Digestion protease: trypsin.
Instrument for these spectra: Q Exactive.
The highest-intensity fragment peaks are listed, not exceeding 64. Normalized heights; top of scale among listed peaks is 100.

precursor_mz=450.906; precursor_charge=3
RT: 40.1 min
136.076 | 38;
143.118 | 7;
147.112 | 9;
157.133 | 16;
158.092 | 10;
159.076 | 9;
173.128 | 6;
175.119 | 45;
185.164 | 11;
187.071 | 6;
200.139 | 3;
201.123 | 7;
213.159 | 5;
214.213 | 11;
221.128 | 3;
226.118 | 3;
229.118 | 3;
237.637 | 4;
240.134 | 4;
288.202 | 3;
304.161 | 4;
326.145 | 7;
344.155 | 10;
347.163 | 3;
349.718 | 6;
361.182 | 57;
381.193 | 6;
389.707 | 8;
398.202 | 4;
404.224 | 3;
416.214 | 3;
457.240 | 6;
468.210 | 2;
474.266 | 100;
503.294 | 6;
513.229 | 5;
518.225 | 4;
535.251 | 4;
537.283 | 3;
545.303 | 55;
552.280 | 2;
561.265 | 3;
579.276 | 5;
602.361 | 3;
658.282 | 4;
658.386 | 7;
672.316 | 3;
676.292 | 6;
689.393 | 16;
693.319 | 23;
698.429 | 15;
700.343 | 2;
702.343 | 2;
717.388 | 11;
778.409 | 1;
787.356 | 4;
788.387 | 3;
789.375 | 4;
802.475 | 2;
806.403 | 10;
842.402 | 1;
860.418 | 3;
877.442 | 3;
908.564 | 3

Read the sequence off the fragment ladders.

Taking the precursor at m/z 450.906 with its charge of 3+, we get a neutral mass of 1349.696 Da.

Take water plus a proton (19.018) as the start and read the y series from the C-terminus:
y1 175.119: +156.101 = R
y2 304.161: +129.042 = E
y3 361.182: +57.021 = G
y4 474.266: +113.084 = L/I
y5 545.303: +71.037 = A
y6 658.386: +113.083 = L/I
From the final y ion to the full peptide (MH+): 692.32 = an unresolved gap

Here is the b series, read from the N-terminus and starting from a proton (1.007):
b2 159.076: +158.069 = a gap that may be A + S, or G + T (this step gives no order)
b4 416.214: +257.138 = a gap that may be E + K, or R + T (this step gives no order)
b5 579.276: +163.062 = Y
b6 693.319: +114.043 = N
b7 806.403: +113.084 = L/I
b8 877.442: +71.039 = A

Result: [gap 158.069][gap 257.138]YNLALGER, incomplete where a mass is shown. L = Leu or Ile.

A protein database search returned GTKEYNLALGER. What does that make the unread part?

GT accounts for the 158.069 gap (calc. 158.069).
KE accounts for the 257.138 gap (calc. 257.138).
Whole peptide: calculated 1349.694 Da, measured 1349.696.

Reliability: confident, 99%
What each peak is: 474.266 y4, 361.182 y3, 545.303 y5, 175.119 y1, 136.076 Y immonium, 693.319 b6, 806.403 b7, 344.155 y3-NH3, 158.092 y1-NH3, 159.076 b2, 658.386 y6, 457.240 y4-NH3, 187.071 internal-GE, 676.292 b6-NH3, 579.276 b5, 789.375 b7-NH3, 237.637 y4++, 398.202 b4-H2O, 304.161 y2, 535.251 internal-KEYN, 416.214 b4, 347.163 b6++, 877.442 b8, 561.265 b5-H2O, 788.387 b7-H2O, 860.418 b8-NH3, 778.409 a7